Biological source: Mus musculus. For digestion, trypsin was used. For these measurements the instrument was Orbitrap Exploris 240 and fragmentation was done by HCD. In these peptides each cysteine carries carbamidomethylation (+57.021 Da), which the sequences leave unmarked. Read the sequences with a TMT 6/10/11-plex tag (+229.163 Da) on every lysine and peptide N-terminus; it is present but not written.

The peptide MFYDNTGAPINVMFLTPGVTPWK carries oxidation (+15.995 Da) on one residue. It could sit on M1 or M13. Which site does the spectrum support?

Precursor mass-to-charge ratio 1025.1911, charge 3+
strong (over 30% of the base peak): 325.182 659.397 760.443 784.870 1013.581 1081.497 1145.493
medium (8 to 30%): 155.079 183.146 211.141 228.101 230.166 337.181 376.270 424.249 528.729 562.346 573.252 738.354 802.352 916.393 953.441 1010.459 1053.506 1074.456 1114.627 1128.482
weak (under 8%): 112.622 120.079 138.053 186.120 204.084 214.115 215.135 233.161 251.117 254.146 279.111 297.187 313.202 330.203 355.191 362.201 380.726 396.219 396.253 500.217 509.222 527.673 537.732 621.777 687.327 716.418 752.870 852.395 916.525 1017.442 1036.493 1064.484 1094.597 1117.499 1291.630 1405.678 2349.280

Take b_4 at 802.352, b_7 at 1074.456 and b_8 at 1145.493: this evidence fits M1 and not M13. M1 bears the modification, and the peptide is M(ox)FYDNTGAPINVMFLTPGVTPWK.

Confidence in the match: near certain, 99%
Ion assignments: 120.079 is immonium F | 155.079 is int. PG | 183.146 is int. PI-CO | 186.120 is int. NV-CO | 211.141 is int. PI | 214.115 is int. NV | 215.135 is int. LT | 230.166 is whole tag | 251.117 is int. MF-CO | 254.146 is int. PGV | 279.111 is int. MF | 325.182 is int. PIN | 330.203 is y_3++ | 355.191 is int. TPGV | 362.201 is int. FLT | 376.270 is y_1 | 380.726 is y_4++ | 396.219 is int. APIN | 424.249 is int. PINV | 562.346 is y_2 | 659.397 is y_3 | 687.327 is b_3 | 738.354 is b_4-CH4SO | 760.443 is y_4 | 802.352 is b_4 | 852.395 is b_5-CH4SO | 916.393 is b_5 | 916.525 is y_6 | 953.441 is b_6-CH4SO | 1010.459 is b_7-CH4SO | 1013.581 is y_7 | 1017.442 is b_6 | 1074.456 is b_7 | 1081.497 is b_8-CH4SO | 1114.627 is y_8 | 1117.499 is a_8 | 1145.493 is b_8 | 1291.630 is b_10-CH4SO | 1405.678 is b_11-CH4SO